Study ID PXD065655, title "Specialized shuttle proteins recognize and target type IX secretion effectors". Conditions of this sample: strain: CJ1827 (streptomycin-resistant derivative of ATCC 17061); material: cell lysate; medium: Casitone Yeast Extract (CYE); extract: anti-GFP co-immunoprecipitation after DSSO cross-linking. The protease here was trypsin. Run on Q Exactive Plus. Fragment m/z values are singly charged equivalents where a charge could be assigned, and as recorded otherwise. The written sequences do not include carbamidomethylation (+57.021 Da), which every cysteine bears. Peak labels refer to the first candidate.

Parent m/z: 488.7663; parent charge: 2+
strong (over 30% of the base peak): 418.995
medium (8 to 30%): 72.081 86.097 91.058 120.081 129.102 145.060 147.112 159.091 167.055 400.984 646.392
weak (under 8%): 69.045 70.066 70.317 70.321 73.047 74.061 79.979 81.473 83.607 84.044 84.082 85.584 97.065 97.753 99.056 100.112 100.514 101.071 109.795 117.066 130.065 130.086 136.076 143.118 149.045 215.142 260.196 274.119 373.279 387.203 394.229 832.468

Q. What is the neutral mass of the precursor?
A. Neutral mass: 975.518 Da; formula: (m/z − 1.00728) × 2.

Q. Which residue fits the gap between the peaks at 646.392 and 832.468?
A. A residue mass of 186.079, that of tryptophan (W), matches the observed gap of 186.076.

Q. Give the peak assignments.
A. 84.082 imm. K-NH3; 86.097 imm. L/I; 117.066 a2; 129.102 y1-H2O; 130.086 y1-NH3; 145.060 b2; 147.112 y1; 159.091 imm. W; 260.196 y2; 373.279 y3; 387.203 internal SWI; 646.392 y5; 832.468 y6

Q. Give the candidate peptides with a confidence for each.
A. GSWSWIIK
ID confidence: high, 99%